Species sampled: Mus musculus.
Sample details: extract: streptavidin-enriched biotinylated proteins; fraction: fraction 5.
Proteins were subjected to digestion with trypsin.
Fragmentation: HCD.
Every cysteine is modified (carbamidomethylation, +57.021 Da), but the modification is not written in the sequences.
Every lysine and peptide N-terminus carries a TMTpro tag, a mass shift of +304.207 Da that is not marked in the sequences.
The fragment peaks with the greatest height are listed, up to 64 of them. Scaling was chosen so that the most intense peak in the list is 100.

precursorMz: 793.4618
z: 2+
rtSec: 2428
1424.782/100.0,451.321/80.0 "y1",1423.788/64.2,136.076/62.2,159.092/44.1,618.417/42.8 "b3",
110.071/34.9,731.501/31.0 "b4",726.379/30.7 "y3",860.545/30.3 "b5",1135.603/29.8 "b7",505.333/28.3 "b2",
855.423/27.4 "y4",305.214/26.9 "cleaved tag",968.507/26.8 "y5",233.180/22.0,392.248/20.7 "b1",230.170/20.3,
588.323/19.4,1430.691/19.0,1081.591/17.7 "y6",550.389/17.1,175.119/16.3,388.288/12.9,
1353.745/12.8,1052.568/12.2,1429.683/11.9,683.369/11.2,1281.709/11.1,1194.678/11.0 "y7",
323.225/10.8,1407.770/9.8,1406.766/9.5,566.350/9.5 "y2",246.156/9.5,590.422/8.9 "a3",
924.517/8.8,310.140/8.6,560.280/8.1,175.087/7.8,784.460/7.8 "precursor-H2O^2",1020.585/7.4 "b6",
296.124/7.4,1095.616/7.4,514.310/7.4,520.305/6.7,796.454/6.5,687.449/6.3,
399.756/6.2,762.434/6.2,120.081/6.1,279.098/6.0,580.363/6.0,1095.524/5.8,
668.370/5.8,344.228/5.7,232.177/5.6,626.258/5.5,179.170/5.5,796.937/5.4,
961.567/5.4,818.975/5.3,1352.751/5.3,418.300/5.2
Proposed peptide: SLLLECDK
Chance of being right: 99%
Molecular formula: C57[13C]14H122N12[15N]4O21S | Mass error: +3.0 ppm | Observed mass: 1584.909 Da